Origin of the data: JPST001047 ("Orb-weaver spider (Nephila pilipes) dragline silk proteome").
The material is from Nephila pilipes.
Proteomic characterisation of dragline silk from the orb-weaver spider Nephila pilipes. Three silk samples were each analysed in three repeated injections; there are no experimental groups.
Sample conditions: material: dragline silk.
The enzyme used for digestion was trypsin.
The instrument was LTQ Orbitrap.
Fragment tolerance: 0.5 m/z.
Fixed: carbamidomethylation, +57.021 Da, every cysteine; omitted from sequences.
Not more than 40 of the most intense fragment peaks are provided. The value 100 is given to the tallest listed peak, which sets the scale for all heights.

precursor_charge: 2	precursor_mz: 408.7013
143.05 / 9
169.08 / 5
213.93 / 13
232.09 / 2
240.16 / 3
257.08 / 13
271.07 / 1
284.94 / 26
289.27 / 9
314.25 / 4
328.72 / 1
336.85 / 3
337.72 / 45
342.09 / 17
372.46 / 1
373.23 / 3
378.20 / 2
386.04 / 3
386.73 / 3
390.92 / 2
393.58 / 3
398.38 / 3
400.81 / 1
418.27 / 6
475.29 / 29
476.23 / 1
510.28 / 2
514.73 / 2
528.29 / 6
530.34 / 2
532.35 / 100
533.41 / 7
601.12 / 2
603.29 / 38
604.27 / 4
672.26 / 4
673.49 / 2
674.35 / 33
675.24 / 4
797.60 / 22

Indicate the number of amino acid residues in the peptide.
Residues: 10.

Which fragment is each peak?
143.05 b2; 213.93 b3; 257.08 a4; 284.94 b4; 289.27 y3; 314.25 a5; 337.72 y8²⁺; 342.09 b5; 373.23 y9²⁺; 475.29 y5; 476.23 y5 isotope; 528.29 b7; 532.35 y6; 533.41 y6 isotope; 603.29 y7; 604.27 y7 isotope; 674.35 y8; 675.24 y8 isotope

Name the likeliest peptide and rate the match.
  AAAAGADGGR, probability 99%

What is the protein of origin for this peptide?
Major ampullate spidroin 3B variant 1 (MaSp3B1, A0A8X6QY90), residues 480 to 489.

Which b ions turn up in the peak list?
b2, b3, b4, b5 and b7.

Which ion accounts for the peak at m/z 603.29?
The ion observed at m/z 603.29 is y7. It represents the last 7 residues (AGADGGR), charge 1+.